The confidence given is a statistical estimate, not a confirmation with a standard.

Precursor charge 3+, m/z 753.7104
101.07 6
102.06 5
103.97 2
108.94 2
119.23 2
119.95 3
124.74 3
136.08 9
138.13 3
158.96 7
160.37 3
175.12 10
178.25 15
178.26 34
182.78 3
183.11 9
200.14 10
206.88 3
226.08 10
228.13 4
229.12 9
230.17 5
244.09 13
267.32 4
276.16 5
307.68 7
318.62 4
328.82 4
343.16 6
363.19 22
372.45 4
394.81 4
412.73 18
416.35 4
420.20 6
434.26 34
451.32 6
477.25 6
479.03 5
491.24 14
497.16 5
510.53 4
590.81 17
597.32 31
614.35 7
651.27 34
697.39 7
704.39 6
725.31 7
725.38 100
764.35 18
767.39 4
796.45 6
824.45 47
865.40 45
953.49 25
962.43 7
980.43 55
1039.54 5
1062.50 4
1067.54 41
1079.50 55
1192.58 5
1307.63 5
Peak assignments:
ion	m/z
y1+ +R	175.12
y3+ +NM	420.20
y4+ +A	491.24
y5+ +C[+57.0215]	651.27
y6+ +L	764.35
y7+ +T	865.40
y8+ +D	980.43
y9+ +V	1079.50
y10+ +I	1192.58
b1+ +[+304.2071]-E	434.26
b2+ +Y	597.32
b3+ +Q	725.38
b4+ +V	824.45
b5+ +E	953.49
b6+ +N	1067.54
y8-H2O+	962.43
a3+	697.39
a4+	796.45
a6+	1039.54
int(QV-CO)	200.14
int(EN-H2O)	226.08
int(QV)	228.13
int(VE)	229.12
int(EN)	244.09
int(VEN)	343.16
imm. Q	101.07
imm. E	102.06
imm. Y	136.08
Candidate: [+304.2071]-EYQVENIVDTLC[+57.0215]ANMR
P(correct): 99%
PTMs: a TMTpro tag on the N-terminus and carbamidomethylation on C12 | Chemical formula: C89[13C]7H156N24[15N]2O32S2 | Monoisotopic mass: 2258.0996 Da | Mass error: +4.3 ppm | Explained intensity: 71% | Cleavages seen: 14 of 15 | Protein match: Cullin-associated NEDD8-dissociated protein 2 (Cand2, Q6ZQ73) | Measured neutral mass: 2258.109 Da | Order not shown by the fragments: N14-M15

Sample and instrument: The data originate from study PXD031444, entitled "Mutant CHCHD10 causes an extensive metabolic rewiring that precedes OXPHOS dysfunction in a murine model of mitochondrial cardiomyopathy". The sample under study is from Mus musculus. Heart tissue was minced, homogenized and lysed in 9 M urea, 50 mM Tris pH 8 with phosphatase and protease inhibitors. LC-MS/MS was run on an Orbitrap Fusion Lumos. The sample: material: heart. Protein cleavage by trypsin. Peptides were fragmented with HCD and the spectra were recorded on Orbitrap Fusion Lumos.